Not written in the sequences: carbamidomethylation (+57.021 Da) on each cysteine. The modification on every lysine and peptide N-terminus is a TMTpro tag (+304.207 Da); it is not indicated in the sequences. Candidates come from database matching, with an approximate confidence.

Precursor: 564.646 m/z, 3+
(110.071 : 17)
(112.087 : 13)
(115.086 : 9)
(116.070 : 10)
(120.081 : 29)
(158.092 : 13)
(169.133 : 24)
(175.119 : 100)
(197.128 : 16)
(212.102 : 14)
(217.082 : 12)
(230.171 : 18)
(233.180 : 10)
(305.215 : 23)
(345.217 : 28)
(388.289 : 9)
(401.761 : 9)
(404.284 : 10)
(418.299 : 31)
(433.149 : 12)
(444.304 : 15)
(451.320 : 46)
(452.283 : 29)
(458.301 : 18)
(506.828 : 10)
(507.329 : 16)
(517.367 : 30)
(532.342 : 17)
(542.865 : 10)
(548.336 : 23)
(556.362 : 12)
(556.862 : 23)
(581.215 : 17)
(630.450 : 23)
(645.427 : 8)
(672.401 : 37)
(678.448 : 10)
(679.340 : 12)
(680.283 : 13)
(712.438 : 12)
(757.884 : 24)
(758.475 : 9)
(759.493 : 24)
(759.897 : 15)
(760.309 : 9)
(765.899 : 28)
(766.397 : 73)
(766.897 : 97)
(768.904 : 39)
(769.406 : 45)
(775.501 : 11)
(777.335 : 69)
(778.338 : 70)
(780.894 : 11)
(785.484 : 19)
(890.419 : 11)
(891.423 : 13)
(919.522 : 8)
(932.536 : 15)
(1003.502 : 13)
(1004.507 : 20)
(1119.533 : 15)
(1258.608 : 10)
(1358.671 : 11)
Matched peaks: 175.119 [y1]; 581.215 [y4]; 680.283 [y5]; 777.335 [y6]; 890.419 [y7]; 1003.502 [y8]; 418.299 [b1]; 345.217 [b3++]; 401.761 [b4++]; 458.301 [b5++]; 506.828 [b6++]; 556.362 [b7++]; 158.092 [y1-NH3]; 433.149 [y3-NH3]; 217.082 [y3-NH3++]; 760.309 [y6-NH3]; 672.401 [b3-NH3]; 785.484 [b4-NH3]; 112.087 [imm R-NH3]; 305.215 [tag ion]
Suggested sequence: IRDLLPVMCDR (prob. 0.99)
Mods: only the fixed ones; Molecular formula: C66[13C]7H127N19[15N]2O20S2; From protein: Ubiquitin carboxyl-terminal hydrolase 7 (USP7, Q93009); Taxon: Homo sapiens

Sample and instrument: Species sampled: Homo sapiens. Conditions of this sample: material: cells. Cleaved with trypsin. Peptide fragmentation: HCD.